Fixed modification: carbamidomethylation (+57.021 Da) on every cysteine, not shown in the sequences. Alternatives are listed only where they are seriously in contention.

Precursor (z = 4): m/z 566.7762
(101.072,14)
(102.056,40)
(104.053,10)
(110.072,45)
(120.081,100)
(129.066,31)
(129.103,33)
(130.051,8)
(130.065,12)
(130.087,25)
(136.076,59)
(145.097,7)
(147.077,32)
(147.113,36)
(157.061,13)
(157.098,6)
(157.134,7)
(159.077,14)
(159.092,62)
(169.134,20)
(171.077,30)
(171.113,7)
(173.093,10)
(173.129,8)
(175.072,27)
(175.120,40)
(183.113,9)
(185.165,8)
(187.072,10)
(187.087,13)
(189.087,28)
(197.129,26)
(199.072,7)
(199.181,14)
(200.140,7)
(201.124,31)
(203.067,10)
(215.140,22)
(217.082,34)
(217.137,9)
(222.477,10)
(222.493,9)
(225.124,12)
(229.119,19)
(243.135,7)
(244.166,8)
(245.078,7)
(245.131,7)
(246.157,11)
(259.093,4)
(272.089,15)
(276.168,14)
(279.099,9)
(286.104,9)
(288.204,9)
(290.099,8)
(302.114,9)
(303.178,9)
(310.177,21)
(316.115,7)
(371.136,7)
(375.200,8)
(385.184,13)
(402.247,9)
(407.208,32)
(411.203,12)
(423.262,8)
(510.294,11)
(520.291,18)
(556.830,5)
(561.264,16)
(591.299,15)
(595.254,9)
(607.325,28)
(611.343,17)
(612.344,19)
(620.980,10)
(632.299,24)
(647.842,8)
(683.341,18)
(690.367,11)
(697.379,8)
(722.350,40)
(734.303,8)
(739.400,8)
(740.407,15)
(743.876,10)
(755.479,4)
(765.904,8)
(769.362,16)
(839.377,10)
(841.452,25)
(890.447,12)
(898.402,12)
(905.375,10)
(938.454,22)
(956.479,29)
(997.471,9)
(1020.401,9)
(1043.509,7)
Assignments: 175.120 [y1 +R], 246.157 [y2 +A], 375.200 [y3 +E], 561.264 [y5 +AD], 632.299 [y6 +A], 769.362 [y7 +H], 385.184 [y7++], 898.402 [y8 +E], 997.471 [y9 +V], 591.299 [y11++ +AL], 647.842 [y12++ +L], 697.379 [y13++ +V], 765.904 [y14++ +H], 683.341 [y19+++], 217.082 [b2 +TD], 199.072 [b2-H2O], 286.104 [b3-H2O], 189.087 [a2], 102.056 [immonium E], 110.072 [immonium H]
Match: TDSTAEEHVLALVEHAADEAR
Probability: 0.99
Modified residues: none; Calculated monoisotopic mass: 2263.0717 Da; Explained intensity: 22%; Species: Homo sapiens; Measured neutral mass: 2263.076 Da

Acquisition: Species of origin: Homo sapiens. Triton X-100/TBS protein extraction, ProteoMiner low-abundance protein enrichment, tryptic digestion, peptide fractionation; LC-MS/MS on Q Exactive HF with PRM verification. These are HCD spectra.